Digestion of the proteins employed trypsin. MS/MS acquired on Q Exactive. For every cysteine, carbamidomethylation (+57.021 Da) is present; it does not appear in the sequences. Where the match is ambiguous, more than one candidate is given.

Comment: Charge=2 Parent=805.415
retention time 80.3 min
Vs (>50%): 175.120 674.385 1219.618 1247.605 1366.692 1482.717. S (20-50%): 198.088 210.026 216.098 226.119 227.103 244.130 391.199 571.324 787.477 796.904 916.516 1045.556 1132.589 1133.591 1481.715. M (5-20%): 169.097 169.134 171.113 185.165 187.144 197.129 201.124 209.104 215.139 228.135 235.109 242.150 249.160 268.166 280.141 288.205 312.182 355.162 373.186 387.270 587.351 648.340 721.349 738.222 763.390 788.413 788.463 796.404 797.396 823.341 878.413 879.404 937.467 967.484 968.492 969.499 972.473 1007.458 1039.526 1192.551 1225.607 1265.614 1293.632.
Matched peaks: 175.120 is y1+; 288.205 is y2+; 387.270 is y3+; 587.351 is y5+; 674.385 is y6+; 787.477 is y7+; 916.516 is y8+; 1045.556 is y9+; 1132.589 is y10+; 1219.618 is y11+; 1366.692 is y12+; 1481.715 is y13+; 244.130 is b2+; 391.199 is b3+; 823.341 is b7+; 226.119 is b2-H2O+; 227.103 is b2-NH3+; 373.186 is b3-H2O+; 796.404 is precursor-H2O++; 796.904 is precursor-NH3++; 201.124 is int. IS; 235.109 is int. FS; 1133.591 is y10+ iso1; 1482.717 is y13+ iso1
Best candidate: KDFSSEEISAEVLR
Posterior probability: 0.99
Mods: none; Formula: C69H112N18O26; Cleavages seen: 12 of 13; Neutral mass: 1608.815 Da; Peptide ends: one end was not made by the enzyme